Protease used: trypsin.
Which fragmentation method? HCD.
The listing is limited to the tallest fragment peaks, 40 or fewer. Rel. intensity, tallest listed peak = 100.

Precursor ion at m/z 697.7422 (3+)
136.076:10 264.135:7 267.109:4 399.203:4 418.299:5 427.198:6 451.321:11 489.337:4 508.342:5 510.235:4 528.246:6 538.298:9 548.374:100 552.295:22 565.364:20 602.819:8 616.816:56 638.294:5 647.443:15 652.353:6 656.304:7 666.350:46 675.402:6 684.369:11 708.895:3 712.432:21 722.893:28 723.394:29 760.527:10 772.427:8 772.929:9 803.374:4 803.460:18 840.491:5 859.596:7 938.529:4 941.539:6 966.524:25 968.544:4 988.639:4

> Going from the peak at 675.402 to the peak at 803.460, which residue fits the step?
The gap is 128.058, which matches glutamine (Q), residue mass 128.059.

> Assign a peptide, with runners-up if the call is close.
1. (tmtpro)-LAGEQYHEVLVPK(tmtpro)	99%

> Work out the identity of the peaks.
451.32 -> y1 | 548.37 -> y2 | 647.44 -> y3 | 760.53 -> y4 | 859.60 -> y5 | 988.64 -> y6 | 418.30 -> b1 | 489.34 -> b2 | 675.40 -> b4 | 803.46 -> b5 | 966.52 -> b6 | 552.30 -> b7++ | 616.82 -> b8++ | 666.35 -> b9++ | 722.89 -> b10++ | 772.43 -> b11++ | 938.53 -> a6 | 267.11 -> internal-HE | 136.08 -> immonium Y | 723.39 -> b10++ iso1 | 772.93 -> b11++ iso1

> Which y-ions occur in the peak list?
y1, y2, y3, y4, y5 and y6.

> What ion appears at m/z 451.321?
The peak at m/z 451.321 is y1: the last residue (K), charge 1+.